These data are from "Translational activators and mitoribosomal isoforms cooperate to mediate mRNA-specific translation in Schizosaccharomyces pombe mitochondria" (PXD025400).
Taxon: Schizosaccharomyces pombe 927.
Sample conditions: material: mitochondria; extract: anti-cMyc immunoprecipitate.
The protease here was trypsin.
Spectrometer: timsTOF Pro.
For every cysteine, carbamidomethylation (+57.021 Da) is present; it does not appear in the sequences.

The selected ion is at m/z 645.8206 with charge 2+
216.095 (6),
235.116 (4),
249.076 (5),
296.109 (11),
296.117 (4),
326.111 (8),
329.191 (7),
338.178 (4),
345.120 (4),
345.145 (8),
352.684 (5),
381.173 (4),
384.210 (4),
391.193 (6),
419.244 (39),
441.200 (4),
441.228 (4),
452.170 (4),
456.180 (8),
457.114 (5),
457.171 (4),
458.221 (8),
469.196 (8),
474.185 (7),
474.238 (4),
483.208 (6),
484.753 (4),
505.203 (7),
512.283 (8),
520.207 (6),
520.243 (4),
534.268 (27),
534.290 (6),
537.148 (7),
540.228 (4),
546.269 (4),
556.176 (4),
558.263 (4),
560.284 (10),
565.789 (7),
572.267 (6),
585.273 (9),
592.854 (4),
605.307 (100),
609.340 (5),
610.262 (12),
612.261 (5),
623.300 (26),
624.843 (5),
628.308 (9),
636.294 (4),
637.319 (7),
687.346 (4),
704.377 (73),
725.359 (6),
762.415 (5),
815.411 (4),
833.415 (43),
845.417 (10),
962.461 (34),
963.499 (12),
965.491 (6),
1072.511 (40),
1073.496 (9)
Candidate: LSQEEVADMIR (prob. 99%)
Calculated monoisotopic mass: 1289.6286 Da
Bonds covered: 6 of 10
Protein: Calmodulin (cam1, P05933)
Protein positions: 118-128
Organism: Schizosaccharomyces pombe
Labelled peaks:
216.095 (6) <unassigned>,
235.116 (4) <unassigned>,
249.076 (5) <unassigned>,
296.109 (11) <unassigned>,
296.117 (4) <unassigned>,
326.111 (8) <unassigned>,
329.191 (7) <unassigned>,
338.178 (4) <unassigned>,
345.120 (4) <unassigned>,
345.145 (8) <unassigned>,
352.684 (5) <unassigned>,
381.173 (4) <unassigned>,
384.210 (4) <unassigned>,
391.193 (6) <unassigned>,
419.244 (39) <y3>,
441.200 (4) <b4-NH3>,
441.228 (4) <unassigned>,
452.170 (4) <unassigned>,
456.180 (8) <unassigned>,
457.114 (5) <unassigned>,
457.171 (4) <unassigned>,
458.221 (8) <b4>,
469.196 (8) <unassigned>,
474.185 (7) <int(SQEE)>,
474.238 (4) <unassigned>,
483.208 (6) <unassigned>,
484.753 (4) <unassigned>,
505.203 (7) <unassigned>,
512.283 (8) <unassigned>,
520.207 (6) <unassigned>,
520.243 (4) <unassigned>,
534.268 (27) <y4>,
534.290 (6) <unassigned>,
537.148 (7) <unassigned>,
540.228 (4) <unassigned>,
546.269 (4) <unassigned>,
556.176 (4) <unassigned>,
558.263 (4) <unassigned>,
560.284 (10) <unassigned>,
565.789 (7) <unassigned>,
572.267 (6) <unassigned>,
585.273 (9) <unassigned>,
592.854 (4) <unassigned>,
605.307 (100) <y5>,
609.340 (5) <unassigned>,
610.262 (12) <unassigned>,
612.261 (5) <unassigned>,
623.300 (26) <unassigned>,
624.843 (5) <unassigned>,
628.308 (9) <unassigned>,
636.294 (4) <unassigned>,
637.319 (7) <unassigned>,
687.346 (4) <y6-NH3>,
704.377 (73) <y6>,
725.359 (6) <unassigned>,
762.415 (5) <unassigned>,
815.411 (4) <y7-H2O>,
833.415 (43) <y7>,
845.417 (10) <unassigned>,
962.461 (34) <y8>,
963.499 (12) <unassigned>,
965.491 (6) <unassigned>,
1072.511 (40) <y9-H2O>,
1073.496 (9) <y9-NH3>